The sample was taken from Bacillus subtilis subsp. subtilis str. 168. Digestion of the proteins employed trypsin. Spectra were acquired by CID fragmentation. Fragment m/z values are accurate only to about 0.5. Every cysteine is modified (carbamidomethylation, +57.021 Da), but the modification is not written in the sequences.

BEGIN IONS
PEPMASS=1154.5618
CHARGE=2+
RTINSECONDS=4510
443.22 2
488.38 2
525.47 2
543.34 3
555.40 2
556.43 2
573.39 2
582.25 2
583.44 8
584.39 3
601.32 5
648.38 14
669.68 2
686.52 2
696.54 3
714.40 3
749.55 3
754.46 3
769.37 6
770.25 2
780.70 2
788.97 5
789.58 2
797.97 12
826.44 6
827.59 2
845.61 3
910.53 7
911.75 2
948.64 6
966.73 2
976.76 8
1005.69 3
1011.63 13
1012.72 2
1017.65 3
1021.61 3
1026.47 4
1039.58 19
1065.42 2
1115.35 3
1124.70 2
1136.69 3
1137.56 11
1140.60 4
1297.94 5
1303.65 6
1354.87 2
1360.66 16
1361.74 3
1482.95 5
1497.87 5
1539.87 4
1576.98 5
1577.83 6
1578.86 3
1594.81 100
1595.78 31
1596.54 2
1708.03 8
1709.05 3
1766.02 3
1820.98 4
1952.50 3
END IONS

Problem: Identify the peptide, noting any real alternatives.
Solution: SGLVMLLPHGYEGQGPEHSSGR
Probability: 0.99

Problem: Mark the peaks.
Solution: y15 1594.81; y15 isotope 1595.78; y13 1360.66; y10 1011.63; y15++ 797.97; y18++ 976.76; y16 1708.03; b6-H2O 583.44; y15-NH3 1577.83; b9 948.64; y8 826.44; y7 769.37; y12 1303.65; y14 1497.87; b6 601.32; b12 1297.94; y15-H2O 1576.98; b14 1482.95; y17 1820.98; b15 1539.87; y11 1140.60; y13 isotope 1361.74; b7 714.40; y14++ 749.55; b10 1005.69; b17 1766.02; b7-H2O 696.54; y5 543.34; y16 isotope 1709.05; y15-NH3 isotope 1578.86; b6-H2O isotope 584.39; a6 573.39; b5 488.38; a7 686.52; y7 isotope 770.25; y10 isotope 1012.72; y8 isotope 827.59; b13 1354.87

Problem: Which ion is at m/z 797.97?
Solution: Ion y15++ is the peak at m/z 797.97: the last 15 residues (PHGYEGQGPEHSSGR), charge 2+.

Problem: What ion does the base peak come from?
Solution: That peak, m/z 1594.81, is y15: the last 15 residues (PHGYEGQGPEHSSGR), charge 1+.